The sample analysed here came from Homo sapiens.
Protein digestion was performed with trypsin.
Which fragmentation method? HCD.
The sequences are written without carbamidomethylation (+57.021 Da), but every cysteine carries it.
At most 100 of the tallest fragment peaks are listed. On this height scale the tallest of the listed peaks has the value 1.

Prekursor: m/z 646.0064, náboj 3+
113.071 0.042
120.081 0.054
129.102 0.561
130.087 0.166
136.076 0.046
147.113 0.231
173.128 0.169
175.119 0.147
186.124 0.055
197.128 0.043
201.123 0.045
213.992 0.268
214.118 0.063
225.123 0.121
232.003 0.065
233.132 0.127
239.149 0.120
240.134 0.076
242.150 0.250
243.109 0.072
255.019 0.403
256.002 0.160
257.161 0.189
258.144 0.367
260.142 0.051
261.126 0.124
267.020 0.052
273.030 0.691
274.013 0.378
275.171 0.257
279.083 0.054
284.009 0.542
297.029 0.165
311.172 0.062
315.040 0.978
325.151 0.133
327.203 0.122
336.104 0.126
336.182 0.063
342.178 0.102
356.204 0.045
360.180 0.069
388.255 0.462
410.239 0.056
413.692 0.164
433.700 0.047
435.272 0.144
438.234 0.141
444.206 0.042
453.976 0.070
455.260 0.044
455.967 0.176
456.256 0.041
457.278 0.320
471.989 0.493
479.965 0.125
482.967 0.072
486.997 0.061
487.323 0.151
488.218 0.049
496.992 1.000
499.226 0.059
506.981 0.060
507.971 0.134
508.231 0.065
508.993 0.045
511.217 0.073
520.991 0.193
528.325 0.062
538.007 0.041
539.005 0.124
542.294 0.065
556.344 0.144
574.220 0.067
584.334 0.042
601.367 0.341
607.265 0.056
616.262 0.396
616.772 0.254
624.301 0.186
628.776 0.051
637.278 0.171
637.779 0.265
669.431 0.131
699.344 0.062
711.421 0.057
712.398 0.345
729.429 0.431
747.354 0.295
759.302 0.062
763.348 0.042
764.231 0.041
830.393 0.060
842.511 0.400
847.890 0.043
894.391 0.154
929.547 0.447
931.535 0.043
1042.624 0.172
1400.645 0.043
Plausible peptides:
* MKGELGMM(+15.99)LSLQNVIQK	likely, 65%
* MKGELGM(+15.99)MLSLQNVIQK	long shot, 30%
Localization is not certain.
Protein match: Armadillo repeat-containing protein 1 (ARMC1, Q9NVT9) | Residues: 76-92 | Protein's organism: Homo sapiens
Fragment assignments, taking the likeliest candidate:
129.102  y1-18
130.087  y1-17
147.113  y1
257.161  y2-18
258.144  y2-17
260.142  b2
275.171  y2
327.203  internal NVI
336.104  internal GMM(+15.99)
342.178  internal QNV
388.255  y3
455.260  internal LQNV
487.323  y4
584.334  y5-17
601.367  y5
712.398  y6-17
729.429  y6
747.354  b7
830.393  b8-64
842.511  y7
894.391  b8
929.547  y8
1042.624  y9